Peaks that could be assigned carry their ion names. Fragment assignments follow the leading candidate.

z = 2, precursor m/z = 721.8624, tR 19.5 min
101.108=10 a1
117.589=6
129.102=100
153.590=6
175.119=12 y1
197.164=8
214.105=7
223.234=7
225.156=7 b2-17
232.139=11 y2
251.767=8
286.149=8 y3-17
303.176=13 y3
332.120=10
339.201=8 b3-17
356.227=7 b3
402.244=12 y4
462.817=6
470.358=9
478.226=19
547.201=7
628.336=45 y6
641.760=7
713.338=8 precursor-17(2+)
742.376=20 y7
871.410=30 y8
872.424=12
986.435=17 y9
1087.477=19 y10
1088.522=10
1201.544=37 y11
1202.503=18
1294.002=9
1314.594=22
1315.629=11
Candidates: {"KLNTDENPEVAGR": 0.99}
Modifications: none
Molecular formula: C59H99N19O23
Mass error: -4.1 ppm
Intensity explained: 48%
Bond coverage: 10 of 12
Measured neutral mass: 1441.710 Da
Residues the ladder does not order: K1-L2, P8-E9

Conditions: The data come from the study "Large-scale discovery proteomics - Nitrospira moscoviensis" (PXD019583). Sample species: Nitrospira moscoviensis. The sample was digested using trypsin. What were the spectra measured on? Q Exactive.